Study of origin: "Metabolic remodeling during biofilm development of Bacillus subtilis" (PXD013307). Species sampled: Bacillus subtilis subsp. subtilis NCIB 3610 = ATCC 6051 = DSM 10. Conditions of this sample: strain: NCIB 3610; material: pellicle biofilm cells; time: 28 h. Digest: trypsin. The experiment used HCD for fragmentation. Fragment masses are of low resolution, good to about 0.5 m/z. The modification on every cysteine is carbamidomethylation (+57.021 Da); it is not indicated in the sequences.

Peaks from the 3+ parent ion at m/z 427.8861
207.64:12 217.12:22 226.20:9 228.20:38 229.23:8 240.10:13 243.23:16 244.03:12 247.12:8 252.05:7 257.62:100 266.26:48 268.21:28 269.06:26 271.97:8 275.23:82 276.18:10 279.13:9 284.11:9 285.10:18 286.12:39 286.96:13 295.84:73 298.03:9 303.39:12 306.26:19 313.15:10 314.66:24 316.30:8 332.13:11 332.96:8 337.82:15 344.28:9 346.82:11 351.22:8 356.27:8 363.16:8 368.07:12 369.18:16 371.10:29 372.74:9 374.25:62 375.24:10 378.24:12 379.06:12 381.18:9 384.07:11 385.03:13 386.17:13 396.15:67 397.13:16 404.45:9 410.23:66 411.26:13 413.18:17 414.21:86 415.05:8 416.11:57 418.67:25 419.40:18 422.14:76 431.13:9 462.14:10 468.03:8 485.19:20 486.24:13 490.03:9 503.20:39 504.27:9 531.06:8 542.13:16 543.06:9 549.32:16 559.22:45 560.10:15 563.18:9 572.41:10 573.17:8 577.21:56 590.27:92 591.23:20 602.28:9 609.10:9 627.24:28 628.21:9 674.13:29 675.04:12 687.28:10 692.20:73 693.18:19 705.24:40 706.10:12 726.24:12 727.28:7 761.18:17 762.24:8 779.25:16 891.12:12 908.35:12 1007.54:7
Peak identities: [(275.23, "y2 +KK"), (374.25, "y3 +V"), (503.20, "y4 +E"), (252.05, "y4²⁺"), (590.27, "y5 +S"), (295.84, "y5²⁺"), (705.24, "y6 +D"), (286.12, "b2 +ER"), (414.21, "b3 +Q"), (207.64, "b3²⁺"), (577.21, "b4 +Y"), (692.20, "b5 +D"), (346.82, "b5²⁺"), (779.25, "b6 +S"), (908.35, "b7 +E"), (1007.54, "b8 +V"), (356.27, "y3-H2O"), (396.15, "b3-H2O"), (559.22, "b4-H2O or b9-H2O²⁺"), (422.14, "precursor-H2O³⁺"), (375.24, "y3+i"), (415.05, "b3+i"), (591.23, "y5+i"), (693.18, "b5+i"), (706.10, "y6+i")]
Interpretation: ERQYDSEVKK
Probability correct: 0.99
Formula: C54H88N16O20; Monoisotopic mass: 1280.6361 Da; Precursor mass error: +0.3 ppm; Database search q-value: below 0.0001; Protein: Flotillin-like protein FloT (floT, O32076); Position in protein: 311-320; Protein's organism: Bacillus subtilis; Precursor neutral mass: 1280.636 Da